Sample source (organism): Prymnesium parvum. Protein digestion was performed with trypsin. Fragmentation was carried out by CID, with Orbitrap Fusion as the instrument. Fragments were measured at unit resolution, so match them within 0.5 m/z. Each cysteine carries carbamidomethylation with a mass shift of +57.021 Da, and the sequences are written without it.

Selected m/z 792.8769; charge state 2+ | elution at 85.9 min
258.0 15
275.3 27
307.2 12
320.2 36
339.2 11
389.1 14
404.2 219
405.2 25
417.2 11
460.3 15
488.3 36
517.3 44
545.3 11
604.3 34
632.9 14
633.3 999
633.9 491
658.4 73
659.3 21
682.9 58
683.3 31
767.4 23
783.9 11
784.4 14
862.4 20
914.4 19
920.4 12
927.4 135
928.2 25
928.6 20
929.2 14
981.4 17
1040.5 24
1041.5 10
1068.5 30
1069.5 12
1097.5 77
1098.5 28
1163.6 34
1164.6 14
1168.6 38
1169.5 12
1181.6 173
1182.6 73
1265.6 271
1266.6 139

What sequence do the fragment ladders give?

At charge 2+, a precursor m/z of 792.8769 gives a neutral mass of 1583.739 Da.

y-ion series, C-terminus onward, starting at 19.018 (water plus a proton):
y2 307.2: +288.2 = possibly C(+57.02) + K/Q
y3 404.2: +97.0 = P
y5 604.3: +200.1 = possibly A + E, or L/I + S, or T + V
y6 767.4: +163.1 = Y
y7 927.4: +160.0 = C(+57.02)
y9 1097.5: +170.1 = possibly A + V, or G + L/I
y10 1168.6: +71.1 = A
y11 1265.6: +97.0 = P
Gap between the last y ion and the whole peptide (MH+): 319.1 = possibly R + Y

b series, read from the N-terminus, starting from a proton (1.007):
b? 320.2: +319.2 = possibly R + Y
b? 417.2: +97.0 = P
b? 488.3: +71.1 = A
b? 545.3: +57.0 = G
b? 658.4: +113.1 = L/I
b? 981.4: +323.0 = possibly C(+57.02) + Y, or H + W
b? 1068.5: +87.1 = S
b? 1181.6: +113.1 = L/I
MH+ less water exceeds the last b ion by 385.1, corresponding to an unread stretch

What the steps support is <gap 319.2>PAGLCYSLP<gap 288.2>; they leave the rest open. Any L could be I.

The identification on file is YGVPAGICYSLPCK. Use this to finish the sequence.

Gap 319.2 -> YGV (319.153)
Gap 288.2 -> C(cam)K (288.126)
The peptide's calculated mass is 1583.748 Da.

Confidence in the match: 0.99
Ion assignments:
307.2 y2+
404.2 y3+
604.3 y5+
767.4 y6+
927.4 y7+
1097.5 y9+
1168.6 y10+
1265.6 y11+
633.3 y11++
682.9 y12++
320.2 b3+
417.2 b4+
488.3 b5+
545.3 b6+
658.4 b7+
981.4 b9+
1068.5 b10+
1181.6 b11+
1163.6 b11-H2O+
405.2 y3+ iso1
659.3 b7+ iso1
928.2 y7+ iso1
1069.5 b10+ iso1
1098.5 y9+ iso1
1169.5 y10+ iso1
1182.6 b11+ iso1
1266.6 y11+ iso1